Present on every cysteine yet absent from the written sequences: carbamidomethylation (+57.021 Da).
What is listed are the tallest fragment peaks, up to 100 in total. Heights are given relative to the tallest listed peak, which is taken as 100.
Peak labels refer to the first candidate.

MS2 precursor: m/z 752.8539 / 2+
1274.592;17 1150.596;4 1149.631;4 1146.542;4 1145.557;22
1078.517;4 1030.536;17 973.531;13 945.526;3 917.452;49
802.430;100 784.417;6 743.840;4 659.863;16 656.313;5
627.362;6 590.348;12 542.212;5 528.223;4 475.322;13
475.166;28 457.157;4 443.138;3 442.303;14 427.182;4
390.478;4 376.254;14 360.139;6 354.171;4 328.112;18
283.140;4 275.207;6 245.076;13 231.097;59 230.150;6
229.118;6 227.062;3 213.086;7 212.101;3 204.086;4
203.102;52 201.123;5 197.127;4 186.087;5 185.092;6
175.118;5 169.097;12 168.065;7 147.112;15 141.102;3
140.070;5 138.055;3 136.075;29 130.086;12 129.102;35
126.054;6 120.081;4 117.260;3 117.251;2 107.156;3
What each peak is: y(1) +K at 147.112, y(2) +K at 275.207, y(3) +T at 376.254, y(4) +V at 475.322, y(5) +D at 590.348, y(7) +PD at 802.430, y(8) +D at 917.452, y(9) +I at 1030.536, y(10) +D at 1145.557, y(11) +E at 1274.592, b(2) +TE at 231.097, b(3) +E at 360.139, b(4) +D at 475.166, y(1)-18 at 129.102, y(1)-17 at 130.086, y(7)-18 at 784.417, b(2)-18 at 213.086, b(4)-18 at 457.157, a(2) at 203.102, p-18^2 at 743.840, internal-VT at 201.123, internal-DI at 229.118, internal-TK at 230.150, internal-ED at 245.076, internal-DPD at 328.112, internal-PDDV at 427.182, internal-DPDD at 443.138
Peptide: TEEDIDPDDVTKK
Chance of being right: 99%
Lower-ranked matches: none
Formula: C62H101N15O28
Calculated monoisotopic mass: 1503.6940 Da
Precursor mass error: -0.5 ppm
Explained intensity: 73%
Bond coverage: 10 of 12
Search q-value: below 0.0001
Protein's organism: Mytilus edulis
Measured neutral mass: 1503.693 Da

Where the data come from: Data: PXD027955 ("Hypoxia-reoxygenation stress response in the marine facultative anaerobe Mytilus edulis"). Sample species: Mytilus edulis. Cleaved with trypsin. Spectra were acquired on Q Exactive.